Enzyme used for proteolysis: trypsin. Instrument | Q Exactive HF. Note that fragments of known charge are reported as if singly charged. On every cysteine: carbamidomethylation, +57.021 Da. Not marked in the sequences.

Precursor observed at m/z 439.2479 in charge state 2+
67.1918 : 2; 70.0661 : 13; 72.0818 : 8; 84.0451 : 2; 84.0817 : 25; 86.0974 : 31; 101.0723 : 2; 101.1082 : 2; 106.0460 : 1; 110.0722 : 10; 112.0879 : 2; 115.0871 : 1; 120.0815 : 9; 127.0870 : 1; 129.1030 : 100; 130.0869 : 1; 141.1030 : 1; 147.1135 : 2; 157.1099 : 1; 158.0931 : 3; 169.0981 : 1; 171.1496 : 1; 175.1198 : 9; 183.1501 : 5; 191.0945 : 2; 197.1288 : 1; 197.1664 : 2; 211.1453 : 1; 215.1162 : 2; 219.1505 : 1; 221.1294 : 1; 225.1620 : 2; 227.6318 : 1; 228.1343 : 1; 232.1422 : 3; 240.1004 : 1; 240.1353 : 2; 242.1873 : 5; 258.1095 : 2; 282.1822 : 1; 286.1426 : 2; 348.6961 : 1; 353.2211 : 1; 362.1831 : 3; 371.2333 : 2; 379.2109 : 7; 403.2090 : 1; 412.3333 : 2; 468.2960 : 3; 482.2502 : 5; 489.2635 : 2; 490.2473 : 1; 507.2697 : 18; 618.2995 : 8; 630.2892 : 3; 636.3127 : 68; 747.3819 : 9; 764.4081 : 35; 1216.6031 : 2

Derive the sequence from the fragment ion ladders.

A precursor at m/z 439.2479 with charge 2+ means a neutral mass of 876.481 Da.

y ions in order from the C-terminus, measured from water plus a proton (19.018):
y1 175.1198: +156.1020 = R
y2 232.1422: +57.0224 = G
y3 379.2109: +147.0687 = F
y4 507.2697: +128.0588 = Q
y5 636.3127: +129.0430 = E
y6 764.4081: +128.0954 = K
Difference between MH+ and the last y ion: 113.08 = L/I

Take a proton (1.007) as the start and read the b series from the N-terminus:
b2 242.1873: +241.1800 = possibly K + L/I (order not shown)
b3 371.2333: +129.0460 = E

Spectrum assigned to LKEQFGR (calc. 876.482 Da). The masses do not tell L from I, so that choice is not read from the ladders.

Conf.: almost certain
Annotation:
84.0451,imm E-H2O
84.0817,imm K-NH3
86.0974,imm L/I
101.0723,imm Q
101.1082,imm K
112.0879,imm R-NH3
120.0815,imm F
157.1099,y1-H2O
158.0931,y1-NH3
175.1198,y1
215.1162,y2-NH3
225.1620,b2-NH3
232.1422,y2
240.1004,EQ-H2O internal
242.1873,b2
258.1095,EQ internal
353.2211,b3-H2O
362.1831,y3-NH3
371.2333,b3
379.2109,y3
490.2473,y4-NH3
507.2697,y4
618.2995,y5-H2O
636.3127,y5
747.3819,y6-NH3
764.4081,y6